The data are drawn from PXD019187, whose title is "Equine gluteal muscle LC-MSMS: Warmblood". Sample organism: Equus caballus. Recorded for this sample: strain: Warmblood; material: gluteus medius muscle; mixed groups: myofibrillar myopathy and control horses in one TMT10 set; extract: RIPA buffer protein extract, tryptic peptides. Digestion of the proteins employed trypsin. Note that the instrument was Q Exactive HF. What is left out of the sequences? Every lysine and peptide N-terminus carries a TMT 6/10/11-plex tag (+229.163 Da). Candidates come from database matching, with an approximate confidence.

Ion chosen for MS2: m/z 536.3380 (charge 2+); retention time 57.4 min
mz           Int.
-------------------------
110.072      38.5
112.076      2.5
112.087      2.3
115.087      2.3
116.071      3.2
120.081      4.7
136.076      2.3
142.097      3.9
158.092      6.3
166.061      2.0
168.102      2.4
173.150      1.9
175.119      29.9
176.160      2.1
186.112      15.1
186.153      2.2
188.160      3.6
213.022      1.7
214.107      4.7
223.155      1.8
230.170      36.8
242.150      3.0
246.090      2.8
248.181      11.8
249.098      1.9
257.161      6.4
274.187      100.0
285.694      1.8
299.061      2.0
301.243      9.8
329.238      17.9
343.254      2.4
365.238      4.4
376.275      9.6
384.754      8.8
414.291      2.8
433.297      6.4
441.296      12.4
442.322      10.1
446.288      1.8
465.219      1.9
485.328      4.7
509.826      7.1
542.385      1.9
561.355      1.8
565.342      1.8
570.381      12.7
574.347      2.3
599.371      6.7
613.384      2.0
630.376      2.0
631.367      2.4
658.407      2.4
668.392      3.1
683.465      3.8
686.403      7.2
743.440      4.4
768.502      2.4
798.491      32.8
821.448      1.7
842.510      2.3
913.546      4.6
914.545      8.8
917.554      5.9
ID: VIQLDVR
Match confidence: 99%
PTMs: only the fixed ones
Elemental formula: C45[13C]4H87N12[15N]O13
Precursor mass error: -3.4 ppm
Explained intensity: 54%
Bonds covered: 6 of 6
Precursor neutral mass: 1070.661 Da
Order not fixed by the main ion series: none
Assigned peaks: 112.087 = Imm-R-NH3 | 158.092 = y1-NH3 | 175.119 = y1 | 230.170 = tag ion | 242.150 = int IQ | 257.161 = y2-NH3 | 274.187 = y2 | 301.243 = a1 | 329.238 = b1 | 442.322 = b2 | 542.385 = a3 | 570.381 = b3 | 683.465 = b4 | 743.440 = y6 | 798.491 = b5